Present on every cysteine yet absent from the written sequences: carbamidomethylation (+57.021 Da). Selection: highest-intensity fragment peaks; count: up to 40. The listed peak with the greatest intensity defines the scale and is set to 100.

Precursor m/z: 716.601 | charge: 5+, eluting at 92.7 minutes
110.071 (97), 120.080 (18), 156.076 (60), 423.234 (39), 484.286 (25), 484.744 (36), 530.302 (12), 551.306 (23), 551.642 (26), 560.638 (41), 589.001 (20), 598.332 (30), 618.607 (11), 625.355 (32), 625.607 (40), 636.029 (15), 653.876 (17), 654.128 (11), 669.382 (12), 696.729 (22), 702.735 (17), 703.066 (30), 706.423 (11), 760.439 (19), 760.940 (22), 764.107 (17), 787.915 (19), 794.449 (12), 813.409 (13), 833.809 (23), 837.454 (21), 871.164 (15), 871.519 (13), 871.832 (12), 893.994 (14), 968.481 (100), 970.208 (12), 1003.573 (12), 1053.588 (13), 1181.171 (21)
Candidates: {"LRVDPVNFKLLSHCLLVTLAAHLPAEFTPAVH": "very likely"}
Explained intensity: 69%
Backbone bonds with an ion: 14 of 31
Protein: Hemoglobin subunit alpha (HBA1, P69905)
Peak assignments: y9 968.48, immonium H 110.07, y1 156.08, b14^3 560.64, y4 423.23, y9^2 484.74, b18^3 13C 703.07, b15^3 598.33, b4 484.29, b13^2 13C 760.94, b21^2 1181.17, y16^2 837.45, y15^2 787.92, b13^2 760.44, immonium F 120.08, b20^3 764.11, b18^3 702.74, b16^3 636.03, b23^3 871.16, y17^2 893.99, b18^2 1053.59, b26^3 970.21, b7 794.45

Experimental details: Sampled organism(s): Homo sapiens. Fragmentation | HCD.